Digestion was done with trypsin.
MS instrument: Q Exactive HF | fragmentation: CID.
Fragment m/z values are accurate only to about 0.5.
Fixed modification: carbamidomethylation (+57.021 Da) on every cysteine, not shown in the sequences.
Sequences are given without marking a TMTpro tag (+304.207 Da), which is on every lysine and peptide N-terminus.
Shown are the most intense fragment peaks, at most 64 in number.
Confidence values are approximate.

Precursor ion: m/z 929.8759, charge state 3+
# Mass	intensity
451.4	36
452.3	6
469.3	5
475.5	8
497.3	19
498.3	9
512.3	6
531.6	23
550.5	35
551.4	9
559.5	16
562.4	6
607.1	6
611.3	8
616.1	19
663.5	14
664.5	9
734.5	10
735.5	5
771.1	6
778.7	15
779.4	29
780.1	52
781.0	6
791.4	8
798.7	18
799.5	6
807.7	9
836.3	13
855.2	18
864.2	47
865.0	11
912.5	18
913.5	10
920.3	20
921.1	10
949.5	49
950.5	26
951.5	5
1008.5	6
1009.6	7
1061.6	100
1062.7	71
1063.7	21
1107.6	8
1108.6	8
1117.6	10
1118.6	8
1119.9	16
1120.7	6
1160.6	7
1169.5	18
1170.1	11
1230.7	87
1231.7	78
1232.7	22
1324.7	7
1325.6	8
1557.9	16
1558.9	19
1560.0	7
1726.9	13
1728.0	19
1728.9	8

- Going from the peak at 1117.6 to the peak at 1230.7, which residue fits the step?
  Between the peaks lies a gap of 113.1, matching leucine or isoleucine (L/I), for which the residue mass is 113.1.

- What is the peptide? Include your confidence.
  GSITQGTPALPQTGIPTEALVK - 99%

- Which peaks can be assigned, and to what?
  * 451.4 = y1
* 550.5 = y2
* 663.5 = y3
* 734.5 = y4
* 1061.6 = y7
* 531.6 = y7²⁺
* 1557.9 = y12
* 836.3 = y13²⁺
* 920.3 = y15²⁺
* 1170.1 = y20²⁺
* 562.4 = b3
* 791.4 = b5
* 949.5 = b7
* 1117.6 = b9
* 559.5 = b9²⁺
* 1230.7 = b10
* 807.7 = b14²⁺
* 1726.9 = b15
* 864.2 = b15²⁺
* 912.5 = b16²⁺
* 1119.9 = b20²⁺
* 1169.5 = b21²⁺
* 798.7 = b14-H2O²⁺
* 855.2 = b15-H2O²⁺
* 452.3 = y1+i
* 551.4 = y2+i
* 735.5 = y4+i
* 950.5 = b7+i
* 1062.7 = y7+i
* 1118.6 = b9+i